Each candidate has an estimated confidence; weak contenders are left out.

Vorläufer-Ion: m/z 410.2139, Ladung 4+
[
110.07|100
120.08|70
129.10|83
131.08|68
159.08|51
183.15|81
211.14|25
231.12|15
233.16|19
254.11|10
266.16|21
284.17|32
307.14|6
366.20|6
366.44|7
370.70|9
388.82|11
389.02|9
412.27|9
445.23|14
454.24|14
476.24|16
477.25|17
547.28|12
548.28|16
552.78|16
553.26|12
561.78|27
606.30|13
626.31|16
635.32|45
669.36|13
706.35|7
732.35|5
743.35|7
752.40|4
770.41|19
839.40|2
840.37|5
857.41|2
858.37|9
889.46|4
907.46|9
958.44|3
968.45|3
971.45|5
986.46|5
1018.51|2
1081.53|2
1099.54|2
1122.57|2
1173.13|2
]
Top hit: ASPLFSQHTAADKHK
Est. probability: 99%
Formula: C72H112N22O22 | Error: -3.4 ppm | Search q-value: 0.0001
Marked peaks: 284.17 is y2+ | 412.27 is y3+ | 669.36 is y6+ | 770.41 is y7+ | 907.46 is y8+ | 454.24 is y8++ | 561.78 is y10++ | 635.32 is y11++ | 370.70 is y13++++ | 159.08 is b2+ | 129.10 is y1-H2O+ | 266.16 is y2-H2O+ | 752.40 is y7-H2O+ | 889.46 is y8-H2O+ | 445.23 is y8-H2O++ | 552.78 is y10-H2O++ | 626.31 is y11-H2O++ | 131.08 is a2+ | 183.15 is int. PL-CO | 211.14 is int. PL | 110.07 is imm(H) | 120.08 is imm(F)

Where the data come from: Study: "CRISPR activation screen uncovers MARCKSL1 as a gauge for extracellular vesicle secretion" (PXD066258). organism=Homo sapiens. The sample was digested using trypsin. Precursor fragmentation: HCD.